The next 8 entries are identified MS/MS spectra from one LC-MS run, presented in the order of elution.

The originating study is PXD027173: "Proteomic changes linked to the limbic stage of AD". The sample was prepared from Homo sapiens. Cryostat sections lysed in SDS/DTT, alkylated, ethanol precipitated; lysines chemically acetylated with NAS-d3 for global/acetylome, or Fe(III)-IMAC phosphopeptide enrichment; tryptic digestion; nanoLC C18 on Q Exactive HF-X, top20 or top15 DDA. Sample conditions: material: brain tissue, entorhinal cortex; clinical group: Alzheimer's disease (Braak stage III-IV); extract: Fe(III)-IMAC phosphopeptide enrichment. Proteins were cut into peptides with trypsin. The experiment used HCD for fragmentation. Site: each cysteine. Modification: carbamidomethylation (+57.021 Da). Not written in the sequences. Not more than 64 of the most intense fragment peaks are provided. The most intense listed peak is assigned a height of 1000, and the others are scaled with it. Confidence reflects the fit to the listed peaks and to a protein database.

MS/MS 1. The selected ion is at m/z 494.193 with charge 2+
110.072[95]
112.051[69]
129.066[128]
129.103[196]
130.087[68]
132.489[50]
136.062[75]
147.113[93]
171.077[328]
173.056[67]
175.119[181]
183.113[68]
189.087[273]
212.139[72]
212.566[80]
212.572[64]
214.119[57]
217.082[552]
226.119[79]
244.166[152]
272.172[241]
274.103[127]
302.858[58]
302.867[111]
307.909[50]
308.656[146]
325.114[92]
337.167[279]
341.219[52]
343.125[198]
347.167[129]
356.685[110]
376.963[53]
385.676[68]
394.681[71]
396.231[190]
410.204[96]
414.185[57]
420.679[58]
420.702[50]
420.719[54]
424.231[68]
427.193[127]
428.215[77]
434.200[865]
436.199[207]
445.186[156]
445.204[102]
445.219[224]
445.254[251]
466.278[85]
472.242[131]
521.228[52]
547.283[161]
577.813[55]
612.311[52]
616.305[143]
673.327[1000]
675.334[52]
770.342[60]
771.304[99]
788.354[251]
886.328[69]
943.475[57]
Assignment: TDGS[Phospho]ISGDR - 0.99
Calculated mass: 986.3706 Da | Explained intensity: 50% | Cleavages seen: 7 of 8 | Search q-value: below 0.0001 | Taxon: Homo sapiens | Order not shown by the fragments: G7-D8
Matched peaks:
  173.06 internal-DG
  175.12 y1
  189.09 a2
  217.08 b2
  274.10 b3
  308.66 y6-H3PO4(2+)
  337.17 y7-H3PO4(2+)
  343.13 b4-H3PO4
  347.17 y3
  394.68 y8-H3PO4(2+)
  434.20 y4
  445.20 precursor-H3PO4(2+)
  547.28 y5
  616.31 y6-H3PO4
  673.33 y7-H3PO4
  771.30 y7
  788.35 y8-H3PO4
  886.33 y8

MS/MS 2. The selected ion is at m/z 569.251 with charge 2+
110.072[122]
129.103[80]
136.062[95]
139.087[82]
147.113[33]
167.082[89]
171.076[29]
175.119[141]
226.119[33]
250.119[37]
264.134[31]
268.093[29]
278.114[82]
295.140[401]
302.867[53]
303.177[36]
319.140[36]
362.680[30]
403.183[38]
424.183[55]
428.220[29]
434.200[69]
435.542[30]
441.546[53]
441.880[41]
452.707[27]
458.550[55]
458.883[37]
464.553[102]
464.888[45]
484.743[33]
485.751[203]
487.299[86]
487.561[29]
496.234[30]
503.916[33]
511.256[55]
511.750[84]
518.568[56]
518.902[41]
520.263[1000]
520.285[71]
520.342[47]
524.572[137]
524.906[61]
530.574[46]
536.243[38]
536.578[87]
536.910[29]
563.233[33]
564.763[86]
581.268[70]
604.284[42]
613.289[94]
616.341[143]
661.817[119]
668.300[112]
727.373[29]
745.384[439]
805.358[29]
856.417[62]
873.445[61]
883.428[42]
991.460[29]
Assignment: S[Phospho]PQEEALQR - 0.99
Calculated mass: 1136.4863 Da | Explained intensity: 50% | Cleavages seen: 7 of 8 | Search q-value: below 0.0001 | Taxon: Homo sapiens | Order not shown by the fragments: A6-L7
Matched peaks:
  167.08 b2-H3PO4
  175.12 y1
  226.12 internal-PQ
  295.14 b3-H3PO4
  303.18 y2
  424.18 b4-H3PO4
  428.22 y7-H2O(2+)
  485.75 y8(2+)
  487.30 y4
  520.26 precursor-H3PO4(2+)
  616.34 y5
  727.37 y6-H2O
  745.38 y6
  856.42 y7-NH3
  873.45 y7

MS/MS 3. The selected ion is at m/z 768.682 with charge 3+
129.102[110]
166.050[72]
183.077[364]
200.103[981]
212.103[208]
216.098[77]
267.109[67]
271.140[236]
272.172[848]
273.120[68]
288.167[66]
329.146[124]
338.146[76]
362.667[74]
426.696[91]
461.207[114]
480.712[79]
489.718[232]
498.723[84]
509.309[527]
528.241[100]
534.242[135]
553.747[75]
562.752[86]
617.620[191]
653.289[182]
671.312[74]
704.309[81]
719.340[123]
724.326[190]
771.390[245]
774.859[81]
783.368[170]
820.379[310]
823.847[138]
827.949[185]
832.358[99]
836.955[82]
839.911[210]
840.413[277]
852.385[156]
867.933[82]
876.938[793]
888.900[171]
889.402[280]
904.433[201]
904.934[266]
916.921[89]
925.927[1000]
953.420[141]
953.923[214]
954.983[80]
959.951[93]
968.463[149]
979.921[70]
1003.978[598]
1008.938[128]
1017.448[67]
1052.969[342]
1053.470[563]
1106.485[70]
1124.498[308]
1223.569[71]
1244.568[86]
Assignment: AQAQELQEEEERPGAGAAS[Phospho]PR - 0.90
Calculated mass: 2303.0179 Da | Explained intensity: 50% | Cleavages seen: 6 of 20 | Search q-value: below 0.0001 | Taxon: Homo sapiens | Order not shown by the fragments: A1-Q2, Q7-S19, P20-R21
Matched peaks:
  183.08 b2-NH3
  200.10 b2
  271.14 b3
  272.17 y2
  329.15 internal-AQE
  528.24 b5
  719.34 y14-H3PO4(2+)
  783.37 y15-H3PO4(2+)
  823.85 y15-NH3(2+)
  832.36 y15(2+)
  839.91 y16-H3PO4(2+)
  840.41 y16-H3PO4(2+) isotope
  888.90 y16(2+)
  889.40 b17-NH3(2+)
  904.43 y17-H3PO4(2+)
  904.93 y17-H3PO4(2+) isotope
  953.42 y17(2+)
  953.92 y17(2+) isotope
  968.46 y18-H3PO4(2+)
  1003.98 y19-H3PO4(2+)
  1008.94 y18-NH3(2+)
  1017.45 y18(2+)
  1052.97 y19(2+)
  1053.47 y19(2+) isotope

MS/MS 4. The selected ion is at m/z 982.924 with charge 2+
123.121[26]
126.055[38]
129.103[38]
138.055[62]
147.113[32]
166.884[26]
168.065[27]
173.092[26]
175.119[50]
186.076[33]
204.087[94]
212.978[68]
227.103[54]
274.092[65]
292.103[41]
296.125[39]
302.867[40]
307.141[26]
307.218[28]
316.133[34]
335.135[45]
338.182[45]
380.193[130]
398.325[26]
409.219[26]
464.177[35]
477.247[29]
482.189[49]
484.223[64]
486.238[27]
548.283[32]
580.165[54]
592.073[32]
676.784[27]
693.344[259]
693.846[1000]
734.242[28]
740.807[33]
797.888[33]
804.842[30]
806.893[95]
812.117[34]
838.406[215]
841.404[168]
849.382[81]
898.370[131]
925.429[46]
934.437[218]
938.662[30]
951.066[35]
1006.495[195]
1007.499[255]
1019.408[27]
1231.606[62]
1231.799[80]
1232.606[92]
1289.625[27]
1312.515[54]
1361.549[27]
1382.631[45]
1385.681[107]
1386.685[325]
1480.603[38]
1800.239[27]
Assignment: EGS[Phospho]PEPGPQPAPSSASAYR - 0.90
Calculated mass: 1963.8313 Da | Explained intensity: 26% | Cleavages seen: 7 of 18 | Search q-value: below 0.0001 | Taxon: Homo sapiens | Order not shown by the fragments: E1-E5, P6-G7, P8-Q9, P10-A11, P12-S16
Matched peaks:
  175.12 y1
  338.18 y2
  380.19 internal-PGPQ
  409.22 y3
  477.25 internal-PGPQP
  482.19 b5-H3PO4
  548.28 internal-PGPQPA
  580.17 b5
  693.34 y14(2+)
  734.24 b7
  838.41 y8
  1006.50 y10
  1231.61 y12
  1232.61 y12 isotope
  1385.68 y14

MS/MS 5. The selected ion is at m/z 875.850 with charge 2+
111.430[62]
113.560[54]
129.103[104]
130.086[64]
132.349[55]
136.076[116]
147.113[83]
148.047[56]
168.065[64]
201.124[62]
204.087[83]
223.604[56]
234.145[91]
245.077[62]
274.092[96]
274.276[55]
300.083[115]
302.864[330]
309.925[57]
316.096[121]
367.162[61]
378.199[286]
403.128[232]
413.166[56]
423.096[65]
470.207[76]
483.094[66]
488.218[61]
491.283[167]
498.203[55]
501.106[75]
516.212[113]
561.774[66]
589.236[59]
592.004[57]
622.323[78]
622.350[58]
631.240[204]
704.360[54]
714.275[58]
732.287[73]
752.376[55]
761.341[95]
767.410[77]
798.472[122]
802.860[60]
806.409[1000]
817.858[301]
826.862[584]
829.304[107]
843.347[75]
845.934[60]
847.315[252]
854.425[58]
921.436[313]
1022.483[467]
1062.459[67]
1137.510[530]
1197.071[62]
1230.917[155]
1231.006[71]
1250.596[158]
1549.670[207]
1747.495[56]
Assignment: MS[Phospho]DSLDTDPSMLGSSK - 0.90; alternatively MSDS[Phospho]LDTDPSMLGSSK - 0.10
Calculated mass: 1749.6838 Da | Explained intensity: 60% | Cleavages seen: 10 of 15 | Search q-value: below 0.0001 | Taxon: Homo sapiens | Order not shown by the fragments: M1-S4, P9-S10, G13-S14
Matched peaks under the best match:
  129.10 y1-H2O
  130.09 y1-NH3
  147.11 y1
  201.12 internal-SL
  234.15 y2
  316.10 b3-H3PO4
  378.20 y4
  403.13 b4-H3PO4
  483.09 b4-H2O
  491.28 y5
  501.11 b4
  516.21 b5-H3PO4
  622.32 y6
  631.24 b6-H3PO4
  732.29 b7-H3PO4
  761.34 y15-H3PO4(2+)
  806.41 y8
  826.86 precursor-H3PO4(2+)
  847.32 b8-H3PO4
  921.44 y9
  1022.48 y10
  1137.51 y11
  1250.60 y12

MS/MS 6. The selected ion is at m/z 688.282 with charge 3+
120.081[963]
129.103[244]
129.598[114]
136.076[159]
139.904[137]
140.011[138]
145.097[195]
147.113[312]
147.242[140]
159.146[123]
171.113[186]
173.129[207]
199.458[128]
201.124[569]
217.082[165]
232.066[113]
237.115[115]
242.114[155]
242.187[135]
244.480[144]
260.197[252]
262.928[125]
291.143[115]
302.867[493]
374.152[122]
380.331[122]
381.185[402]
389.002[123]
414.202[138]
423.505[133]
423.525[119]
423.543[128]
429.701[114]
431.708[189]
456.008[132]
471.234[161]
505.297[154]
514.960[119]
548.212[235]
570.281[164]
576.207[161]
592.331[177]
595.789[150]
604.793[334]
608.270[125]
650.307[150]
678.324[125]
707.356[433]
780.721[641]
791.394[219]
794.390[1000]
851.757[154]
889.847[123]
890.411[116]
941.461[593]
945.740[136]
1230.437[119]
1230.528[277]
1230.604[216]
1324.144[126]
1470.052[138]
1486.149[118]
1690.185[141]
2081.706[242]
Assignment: ESS[Phospho]PLYS[Phospho]PTFSDSTSAVK - 0.95
Calculated mass: 2061.8221 Da | Explained intensity: 37% | Cleavages seen: 8 of 17 | Taxon: Homo sapiens | Order not shown by the fragments: E1-S2, S3-S7, P8-T9, T14-V17
Matched peaks:
  120.08 immonium F
  129.10 y1-H2O
  136.08 immonium Y
  147.11 y1
  217.08 b2
  471.23 y9(2+)
  505.30 y5
  570.28 y11(2+)
  576.21 b5-H2O
  592.33 y6
  604.79 y12-H3PO4(2+)
  707.36 y7
  791.39 y15-H3PO4(2+)
  794.39 y8
  941.46 y9

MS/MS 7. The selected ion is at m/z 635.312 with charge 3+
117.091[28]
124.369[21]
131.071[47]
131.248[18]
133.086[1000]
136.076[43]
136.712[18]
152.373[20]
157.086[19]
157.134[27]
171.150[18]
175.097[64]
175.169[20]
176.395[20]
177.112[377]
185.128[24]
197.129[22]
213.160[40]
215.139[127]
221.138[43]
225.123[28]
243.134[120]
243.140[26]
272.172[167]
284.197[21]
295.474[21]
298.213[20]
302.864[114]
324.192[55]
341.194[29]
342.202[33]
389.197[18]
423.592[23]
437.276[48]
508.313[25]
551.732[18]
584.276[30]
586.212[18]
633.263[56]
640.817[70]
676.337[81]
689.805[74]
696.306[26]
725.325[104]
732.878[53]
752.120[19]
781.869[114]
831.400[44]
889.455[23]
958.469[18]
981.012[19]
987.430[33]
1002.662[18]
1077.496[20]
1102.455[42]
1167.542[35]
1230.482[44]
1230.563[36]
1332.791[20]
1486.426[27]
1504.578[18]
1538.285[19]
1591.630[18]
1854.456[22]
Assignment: ELVLALYDYQEKS[Phospho]PR - 0.99
Calculated mass: 1902.9128 Da | Explained intensity: 39% | Cleavages seen: 9 of 14 | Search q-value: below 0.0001 | Taxon: Homo sapiens | Order not shown by the fragments: E1-L2, Y9-Q10, E11-S13, P14-R15
Matched peaks:
  136.08 immonium Y
  215.14 a2
  225.12 b2-H2O
  243.13 b2
  272.17 y2
  284.20 internal-VLA
  298.21 internal-LAL
  324.19 b3-H2O
  341.19 y3-H3PO4
  342.20 b3
  437.28 b4-H2O
  508.31 b5-H2O
  551.73 y8(2+)
  584.28 y9-H3PO4(2+)
  633.26 y9(2+)
  640.82 y10-H3PO4(2+)
  676.34 y11-H3PO4(2+)
  689.81 y10(2+)
  696.31 y5
  725.33 y11(2+)
  732.88 y12-H3PO4(2+)
  781.87 y12(2+)
  831.40 y13(2+)
  889.46 y7-H3PO4
  987.43 y7
  1102.46 y8
  1167.54 y9-H3PO4

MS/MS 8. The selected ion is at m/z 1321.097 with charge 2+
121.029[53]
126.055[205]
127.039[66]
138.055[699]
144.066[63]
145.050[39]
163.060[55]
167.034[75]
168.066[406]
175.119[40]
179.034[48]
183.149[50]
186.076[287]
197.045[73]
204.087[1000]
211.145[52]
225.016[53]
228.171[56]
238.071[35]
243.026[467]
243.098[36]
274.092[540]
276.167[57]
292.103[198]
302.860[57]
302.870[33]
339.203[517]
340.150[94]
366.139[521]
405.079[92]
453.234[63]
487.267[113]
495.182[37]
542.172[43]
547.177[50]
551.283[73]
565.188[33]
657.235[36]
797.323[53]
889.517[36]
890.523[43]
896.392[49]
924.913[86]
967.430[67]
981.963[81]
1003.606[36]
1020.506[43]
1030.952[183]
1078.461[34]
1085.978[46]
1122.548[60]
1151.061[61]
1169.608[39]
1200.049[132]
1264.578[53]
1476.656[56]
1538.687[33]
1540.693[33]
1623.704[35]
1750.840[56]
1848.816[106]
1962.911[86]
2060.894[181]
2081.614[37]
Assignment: [Acetyl]-AEPLQPDPGAAEDAAAQAVET[Phospho]PGWK - 0.90
Calculated mass: 2640.1745 Da | Explained intensity: 20% | Cleavages seen: 11 of 24 | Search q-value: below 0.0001 | Taxon: Homo sapiens | Order not shown by the fragments: P6-D7, P8-A10, A11-Q17, E20-T21, P22-K25
Matched peaks:
  243.10 b2
  340.15 b3
  453.23 b4
  487.27 y4
  797.32 y6
  896.39 y7
  924.91 y18(2+)
  967.43 y8
  981.96 y20-H3PO4(2+)
  1030.95 y20(2+)
  1078.46 y9-NH3
  1085.98 y21-H2O(2+)
  1151.06 y23-H3PO4(2+)
  1200.05 y23(2+)
  1264.58 y24(2+)
  1623.70 y15
  1750.84 y18-H3PO4
  1848.82 y18
  1962.91 y20-H3PO4
  2060.89 y20